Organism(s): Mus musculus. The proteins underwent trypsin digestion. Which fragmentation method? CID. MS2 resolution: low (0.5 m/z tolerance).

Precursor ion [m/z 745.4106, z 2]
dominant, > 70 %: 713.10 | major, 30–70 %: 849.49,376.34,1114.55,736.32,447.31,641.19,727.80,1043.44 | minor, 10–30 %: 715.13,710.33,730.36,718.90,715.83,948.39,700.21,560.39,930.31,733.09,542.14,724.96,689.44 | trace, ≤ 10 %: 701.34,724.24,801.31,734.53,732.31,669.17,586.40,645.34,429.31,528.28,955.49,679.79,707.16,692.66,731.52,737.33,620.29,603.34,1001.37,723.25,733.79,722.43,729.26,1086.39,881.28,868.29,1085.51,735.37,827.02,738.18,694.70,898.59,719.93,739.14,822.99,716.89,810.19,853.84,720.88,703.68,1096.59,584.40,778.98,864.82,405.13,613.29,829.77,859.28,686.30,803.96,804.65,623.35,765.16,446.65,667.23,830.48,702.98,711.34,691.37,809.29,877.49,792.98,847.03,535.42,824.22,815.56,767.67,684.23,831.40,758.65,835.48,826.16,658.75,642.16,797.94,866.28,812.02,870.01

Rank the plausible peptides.
AEIDLVC[+57.0215]ELAK[+229.1629] (high, 99%)

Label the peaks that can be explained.
y1 (376.34) | y2 (447.31) | y3 (560.39) | y4 (689.44) | y5 (849.49) | y6 (948.39) | y10++ (710.33) | b5 (542.14) | b6 (641.19) | b7 (801.31) | b8 (930.31) | b9 (1043.44) | b10 (1114.55) | b6-H2O (623.35) | b10-H2O (1096.59) | precursor-H2O++ (736.32) | b6 M+1 (642.16)

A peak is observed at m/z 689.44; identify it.
m/z 689.44 is assigned as y4, that is, the last 4 residues (ELAK), charge 1+.

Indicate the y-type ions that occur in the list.
y1, y2, y3, y4, y5, y6 and y10.

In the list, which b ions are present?
b5, b6, b7, b8, b9 and b10.

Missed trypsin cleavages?
Count: 0.